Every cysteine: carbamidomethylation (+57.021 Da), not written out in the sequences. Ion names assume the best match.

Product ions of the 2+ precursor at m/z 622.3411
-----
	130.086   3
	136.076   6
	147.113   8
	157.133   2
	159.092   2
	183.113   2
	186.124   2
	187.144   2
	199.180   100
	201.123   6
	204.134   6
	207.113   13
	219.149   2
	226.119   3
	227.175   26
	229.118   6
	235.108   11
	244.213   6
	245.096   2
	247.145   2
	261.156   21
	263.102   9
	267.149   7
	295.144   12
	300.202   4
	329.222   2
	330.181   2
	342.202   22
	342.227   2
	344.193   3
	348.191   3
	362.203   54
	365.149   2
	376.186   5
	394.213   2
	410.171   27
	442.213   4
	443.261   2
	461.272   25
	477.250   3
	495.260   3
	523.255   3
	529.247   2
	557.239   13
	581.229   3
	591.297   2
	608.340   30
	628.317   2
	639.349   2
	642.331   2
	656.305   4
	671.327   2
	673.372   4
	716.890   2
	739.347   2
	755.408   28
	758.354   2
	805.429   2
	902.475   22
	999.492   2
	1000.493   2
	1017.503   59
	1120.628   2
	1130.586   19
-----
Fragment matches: {"y1-NH3": 130.086, "y1": 147.113, "VT-H2O internal": 183.113, "y2-H2O": 186.124, "a2": 199.180, "VT internal": 201.123, "y2": 204.134, "FV-CO internal": 219.149, "b2": 227.175, "LD internal": 229.118, "DF-CO internal": 235.108, "FV internal": 247.145, "y3": 261.156, "DF internal": 263.102, "FF-CO internal": 267.149, "FF internal": 295.144, "FVT-H2O internal": 330.181, "b3": 342.202, "y4-H2O": 344.193, "FVT internal": 348.191, "y4": 362.203, "LDF internal": 376.186, "FFV internal": 394.213, "DFF internal": 410.171, "FFF internal": 442.213, "y5-H2O": 443.261, "y5": 461.272, "FFVT internal": 495.260, "LDFF internal": 523.255, "DFFF internal": 557.239, "y6": 608.340, "y7": 755.408, "y8": 902.475, "y9-H2O": 999.492, "y9-H2O iso1": 1000.493, "y9": 1017.503, "y10": 1130.586}
Matches:
- ILDFFFVTGGK: confident, 99%
Formula: C62H90N12O15 | Precursor error: +2.2 ppm | Intensity explained: 88% | Bond coverage: 10 of 10 | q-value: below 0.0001 | Species: Entamoeba histolytica | Neutral mass: 1242.668 Da | Residues whose order the peaks leave open: none

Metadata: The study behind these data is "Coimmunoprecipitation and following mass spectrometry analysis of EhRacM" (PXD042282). In terms of species, the sample is from Entamoeba histolytica HM-1:IMSS. Recorded for this sample: strain: HM-1:IMSS; material: trophozoites; genotype: empty vector (pEhEx-HA mock); treatment: DSP crosslinking; medium: BIS medium; extract: anti-HA co-immunoprecipitation eluate. Enzymatic digestion was performed using trypsin. The experiment used Orbitrap Fusion Lumos as its mass spectrometer.